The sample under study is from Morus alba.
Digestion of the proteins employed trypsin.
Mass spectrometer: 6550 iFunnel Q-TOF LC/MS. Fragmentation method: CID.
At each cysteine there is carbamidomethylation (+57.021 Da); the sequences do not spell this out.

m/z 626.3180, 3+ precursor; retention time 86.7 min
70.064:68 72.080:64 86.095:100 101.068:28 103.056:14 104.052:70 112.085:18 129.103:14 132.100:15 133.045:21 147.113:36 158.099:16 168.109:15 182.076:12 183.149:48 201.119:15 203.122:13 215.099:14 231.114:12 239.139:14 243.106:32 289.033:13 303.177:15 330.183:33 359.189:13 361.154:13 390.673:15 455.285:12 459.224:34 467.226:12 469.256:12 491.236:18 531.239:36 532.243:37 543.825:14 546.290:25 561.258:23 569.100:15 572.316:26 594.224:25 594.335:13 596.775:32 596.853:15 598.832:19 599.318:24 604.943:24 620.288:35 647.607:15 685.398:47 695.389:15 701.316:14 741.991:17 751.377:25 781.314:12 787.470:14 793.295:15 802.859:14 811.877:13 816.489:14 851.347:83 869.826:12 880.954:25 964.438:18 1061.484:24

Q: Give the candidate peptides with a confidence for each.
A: MVVELIMPIACEQGMR
Chance of being right: 90%

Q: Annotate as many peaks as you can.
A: 70.06 Imm-P | 72.08 Imm-V | 86.10 Imm-L/I | 104.05 Imm-M | 203.12 a2 | 231.11 b2 | 330.18 b3 | 455.29 internal-VELI | 459.22 b4 | 491.24 y4 | 531.24 y9++ | 572.32 b5 | 596.78 y10++ | 620.29 y5 | 685.40 b6 | 851.35 y7 | 964.44 y8 | 1061.48 y9

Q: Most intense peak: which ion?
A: It is Imm-L/I at m/z 86.095: the immonium ion of leucine or isoleucine.

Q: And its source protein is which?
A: Elongation factor Tu (L484_001831, W9S434, Morus notabilis), residues 446 to 461.

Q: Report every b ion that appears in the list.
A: b2, b3, b4, b5 and b6.

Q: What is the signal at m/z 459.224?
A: m/z: 459.224 | Ion: b4 | Description: the first 4 residues (MVVE), charge 1+